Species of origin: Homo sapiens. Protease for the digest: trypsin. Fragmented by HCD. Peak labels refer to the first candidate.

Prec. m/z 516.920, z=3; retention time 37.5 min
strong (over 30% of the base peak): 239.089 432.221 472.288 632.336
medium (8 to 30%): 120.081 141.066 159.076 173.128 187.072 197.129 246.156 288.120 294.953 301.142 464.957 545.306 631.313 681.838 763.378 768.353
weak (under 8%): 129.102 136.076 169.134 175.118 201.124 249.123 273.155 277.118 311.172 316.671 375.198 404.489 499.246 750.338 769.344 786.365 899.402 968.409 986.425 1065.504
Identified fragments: y1 = 175.118, y2 = 246.156, y3 = 375.198, y4 = 432.221, y5 = 545.306, y5^2 = 273.155, y6 = 632.336, y6^2 = 316.671, y7 = 763.378, y10 = 1065.504, y12^2 = 631.313, y13^2 = 681.838, b2 = 187.072, b3 = 288.120, b8 = 786.365, b8-H2O = 768.353, b8-NH3 = 769.344, b9-H2O = 899.402, b10-H2O = 986.425, a2 = 159.076, internal PV-CO = 169.134, internal SI-CO = 173.128, internal PV = 197.129, internal SI = 201.124, internal PVN = 311.172
Ranked matches: {"GETPVNSTMSIGQ(deam)AR": "90%"}
Modified residues: deamidation on Q13
Elemental formula: C62H105N19O25S
Calculated monoisotopic mass: 1547.7250 Da
Backbone bonds with an ion: 10 of 14
Protein match: Guanine nucleotide-binding protein G(I)/G(S)/G(O) subunit gamma-3 (GNG3, P63215)
Position in protein: 3-17
Protein's organism: Homo sapiens
Observed mass: 1547.738 Da